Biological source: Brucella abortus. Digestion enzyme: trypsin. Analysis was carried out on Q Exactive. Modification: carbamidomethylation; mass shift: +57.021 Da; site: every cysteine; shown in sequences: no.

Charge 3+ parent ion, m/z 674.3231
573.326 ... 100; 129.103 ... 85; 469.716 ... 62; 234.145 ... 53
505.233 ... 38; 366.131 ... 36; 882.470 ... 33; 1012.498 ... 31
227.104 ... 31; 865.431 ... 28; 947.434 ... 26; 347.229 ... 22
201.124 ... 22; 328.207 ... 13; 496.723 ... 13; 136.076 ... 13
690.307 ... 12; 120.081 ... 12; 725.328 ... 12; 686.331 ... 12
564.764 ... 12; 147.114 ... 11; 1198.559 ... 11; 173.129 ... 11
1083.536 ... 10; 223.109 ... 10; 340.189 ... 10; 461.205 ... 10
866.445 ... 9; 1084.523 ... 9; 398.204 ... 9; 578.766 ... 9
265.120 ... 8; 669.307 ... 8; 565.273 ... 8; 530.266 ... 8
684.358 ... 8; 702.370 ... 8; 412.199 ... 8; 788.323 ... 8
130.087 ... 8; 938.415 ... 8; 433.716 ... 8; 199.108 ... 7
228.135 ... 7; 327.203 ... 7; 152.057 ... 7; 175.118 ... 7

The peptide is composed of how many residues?
It has 17 residues.

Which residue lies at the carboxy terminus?
Lysine [K].

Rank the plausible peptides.
KLEEGEHDAFYEPEISK (confidence 0.99)

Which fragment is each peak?
120.081: Imm-F; 129.103: y1-H2O; 130.087: y1-NH3; 136.076: Imm-Y; 147.114: y1; 173.129: internal IS-CO; 199.108: internal EP-CO; 201.124: internal IS; 227.104: internal EP; 234.145: y2; 340.189: internal PEI; 347.229: y3; 412.199: b7 2+; 461.205: b8-NH3 2+; 469.716: b8 2+; 496.723: b9-NH3 2+; 505.233: b9 2+; 573.326: y5; 578.766: b10 2+; 669.307: b6-NH3; 684.358: y6-H2O; 686.331: b6; 702.370: y6; 865.431: y7; 938.415: b8; 1012.498: y8; 1083.536: y9; 1198.559: y10

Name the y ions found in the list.
y1, y2, y3, y5, y6, y7, y8, y9 and y10.